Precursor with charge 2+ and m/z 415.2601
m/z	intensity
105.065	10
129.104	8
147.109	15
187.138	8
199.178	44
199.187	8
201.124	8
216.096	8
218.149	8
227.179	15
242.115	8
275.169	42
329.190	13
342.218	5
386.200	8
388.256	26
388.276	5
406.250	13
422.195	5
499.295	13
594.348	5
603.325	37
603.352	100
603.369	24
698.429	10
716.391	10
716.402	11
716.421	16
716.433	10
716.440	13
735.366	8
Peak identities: 218.149 (y2); 275.169 (y3); 388.256 (y4); 603.352 (y6); 716.433 (y7); 227.179 (b2); 129.104 (y1-18); 201.124 (y2-17); 499.295 (y5-17); 698.429 (y7-18); 199.178 (a2); 406.250 (precursor-18^2); 216.096 (internal-SQ)
Likeliest peptide: LLSQLGAK
Estimated probability: 99%
Calculated mass: 828.5069 Da
Error: -1.5 ppm
Bond coverage: 5 of 7
Protein's organism: Escherichia coli

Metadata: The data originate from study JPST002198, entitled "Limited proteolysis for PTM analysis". A mycobacterial DNA-binding protein with a long lysine-rich intrinsically disordered region was analysed for post-translational modifications by limited trypsin proteolysis. The native mycobacterial protein was compared with a recombinant version expressed in E. coli, which lacked the lysine methylation. The proteins underwent trypsin digestion. The instrument used was TripleTOF 5600.